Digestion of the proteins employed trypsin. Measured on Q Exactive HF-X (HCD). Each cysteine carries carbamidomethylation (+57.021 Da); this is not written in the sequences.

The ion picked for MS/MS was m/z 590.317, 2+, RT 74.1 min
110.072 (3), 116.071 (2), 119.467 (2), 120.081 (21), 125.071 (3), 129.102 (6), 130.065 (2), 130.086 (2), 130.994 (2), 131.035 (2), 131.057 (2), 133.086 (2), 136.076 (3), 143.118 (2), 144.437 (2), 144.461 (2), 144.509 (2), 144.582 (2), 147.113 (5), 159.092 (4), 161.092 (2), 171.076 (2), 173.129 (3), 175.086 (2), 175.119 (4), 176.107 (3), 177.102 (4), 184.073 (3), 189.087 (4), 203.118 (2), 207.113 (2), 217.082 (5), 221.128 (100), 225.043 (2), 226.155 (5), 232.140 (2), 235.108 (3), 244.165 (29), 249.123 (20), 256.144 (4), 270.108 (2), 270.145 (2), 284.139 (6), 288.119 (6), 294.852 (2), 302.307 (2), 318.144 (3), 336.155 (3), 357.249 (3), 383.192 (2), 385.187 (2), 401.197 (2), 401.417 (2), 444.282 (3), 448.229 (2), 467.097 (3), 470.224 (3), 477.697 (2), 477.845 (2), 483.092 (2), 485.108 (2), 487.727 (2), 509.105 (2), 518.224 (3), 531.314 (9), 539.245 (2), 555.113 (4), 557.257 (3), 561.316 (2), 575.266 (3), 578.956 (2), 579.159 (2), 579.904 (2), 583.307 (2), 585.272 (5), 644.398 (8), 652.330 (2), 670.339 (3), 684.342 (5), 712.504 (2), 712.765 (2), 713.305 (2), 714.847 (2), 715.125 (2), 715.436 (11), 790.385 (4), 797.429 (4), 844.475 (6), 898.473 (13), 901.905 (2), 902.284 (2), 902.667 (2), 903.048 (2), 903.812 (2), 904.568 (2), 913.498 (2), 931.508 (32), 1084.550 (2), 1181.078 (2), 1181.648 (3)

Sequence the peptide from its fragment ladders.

The precursor ion (m/z 590.317, charge 2+) has a neutral mass of 1178.619 Da.

y ions: C-terminus first, starting mass water plus a proton (19.018):
y1 147.113: +128.095 = K
y2 244.165: +97.052 = P
y3 357.249: +113.084 = L/I
y4 444.282: +87.033 = S
y5 531.314: +87.032 = S
y6 644.398: +113.084 = L/I
y7 715.436: +71.038 = A
y8 844.475: +129.039 = E
y9 931.508: +87.033 = S
Whole peptide (MH+) minus the last y ion: 248.12 = possibly F + T (order not shown)

b-ion series, N-terminus onward, starting at 1.007 (a proton):
b2 249.123: +248.116 = possibly F + T (order not shown)
b3 336.155: +87.032 = S

So far the sequence reads <248.116>SEALSSLPK, with masses in place of the unread parts. I and L are not distinguished.

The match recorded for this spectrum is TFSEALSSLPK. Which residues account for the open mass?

The gap of 248.116 is TF, calculated 248.116.
The peptide's calculated mass is 1178.618 Da.

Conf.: secure
Peak labels: immonium F (120.08), y1-H2O+ (129.10), y1-NH3+ (130.09), y1+ (147.11), int(SE-CO) (189.09), int(FS-CO) (207.11), int(SE) (217.08), a2+ (221.13), y2-H2O+ (226.16), int(FS) (235.11), y2+ (244.17), b2+ (249.12), int(SEA-H2O) (270.11), int(SEA) (288.12), b3-H2O+ (318.14), b3+ (336.16), y3+ (357.25), y4+ (444.28), b5-H2O+ (518.22), y5+ (531.31), y6+ (644.40), y7+ (715.44), y8+ (844.48), y9-H2O+ (913.50), y9+ (931.51)